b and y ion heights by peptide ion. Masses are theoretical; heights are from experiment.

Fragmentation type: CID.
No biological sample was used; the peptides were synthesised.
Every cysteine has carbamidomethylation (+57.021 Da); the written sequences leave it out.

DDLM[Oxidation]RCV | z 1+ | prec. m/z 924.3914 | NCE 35
* 434.22/2 (y3)
* 491.18/2 (b4)
* 647.28/6 (b5)
* 694.34/100 (y5)
* 807.31/6 (b6)
* 809.36/68 (y6)

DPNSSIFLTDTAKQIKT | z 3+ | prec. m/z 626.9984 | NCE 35
* 213.09/5 (b2)
* 248.16/2 (y2)
* 309.20/2 (y5++)
* 327.13/3 (b3)
* 361.24/1 (y3)
* 395.25/4 (y7++)
* 414.16/9 (b4)
* 452.76/4 (y8++)
* 489.30/2 (y4)
* 501.19/4 (b5)
* 503.28/12 (y9++)
* 559.82/17 (y10++)
* 614.28/3 (b6)
* 617.40/4 (y5)
* 633.36/19 (y11++)
* 688.44/3 (y6)
* 689.90/27 (y12++)
* 733.42/47 (y13++)
* 759.88/8 (b14++)
* 761.35/6 (b7)
* 776.93/45 (y14++)
* 789.48/4 (y7)
* 816.42/10 (b15++)
* 833.95/100 (y15++)
* 874.43/7 (b8)
* 880.46/2 (b16++)
* 882.48/2 (y16++)
* 904.51/3 (y8)
* 975.48/2 (b9)
* 1005.56/4 (y9)

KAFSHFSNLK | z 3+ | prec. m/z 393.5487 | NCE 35
* 147.11/4 (y1)
* 217.62/3 (b4++)
* 286.15/8 (b5++)
* 304.67/6 (y5++)
* 359.69/3 (b6++)
* 373.20/6 (y6++)
* 416.72/6 (y7++)
* 460.22/3 (b8++)
* 461.27/15 (y4)
* 490.25/18 (y8++)
* 516.77/8 (b9++)
* 525.77/100 (y9++)
* 571.30/4 (b5)
* 608.34/24 (y5)
* 832.43/1 (y7)

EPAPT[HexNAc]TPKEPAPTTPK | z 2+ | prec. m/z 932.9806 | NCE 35
* 345.21/3 (y3)
* 533.30/3 (y10++)
* 543.31/28 (y5)
* 577.78/1 (b9++)
* 583.82/3 (y11++)
* 710.35/4 (b12++)
* 711.40/47 (y7)
* 735.89/1 (y12++)
* 784.41/95 (y13++)
* 800.37/35 (b6)
* 811.40/3 (b14++)
* 819.93/44 (y14++)
* 840.45/13 (y8)
* 868.46/100 (y15++)
* 897.42/6 (b7)
* 1025.52/2 (b8)
* 1065.59/53 (y10)
* 1154.56/6 (b9)
* 1166.64/11 (y11)
* 1322.65/5 (b11)
* 1419.70/2 (b12)
* 1470.77/1 (y12)
* 1520.75/3 (b13)
* 1567.82/9 (y13)
* 1621.80/7 (b14)
* 1638.86/3 (y14)

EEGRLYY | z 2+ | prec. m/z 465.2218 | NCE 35
* 182.08/100 (y1)
* 259.09/2 (b2)
* 293.15/2 (b5++)
* 345.14/25 (y2)
* 374.68/8 (b6++)
* 458.23/12 (y3)
* 585.30/4 (b5)
* 671.35/10 (y5)
* 748.36/15 (b6)

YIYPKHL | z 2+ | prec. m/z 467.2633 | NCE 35
* 269.16/11 (y2)
* 277.15/36 (b2)
* 329.19/23 (y5++)
* 385.73/6 (y6++)
* 397.26/6 (y3)
* 401.72/6 (b6++)
* 440.22/9 (b3)
* 494.31/33 (y4)
* 657.37/100 (y5)
* 770.46/4 (y6)
* 802.42/2 (b6)

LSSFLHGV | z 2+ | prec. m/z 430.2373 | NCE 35
* 201.12/33 (b2)
* 288.16/5 (b3)
* 312.17/3 (y3)
* 330.18/4 (y6++)
* 371.70/2 (b7++)
* 572.32/9 (y5)
* 659.35/100 (y6)
* 685.37/1 (b6)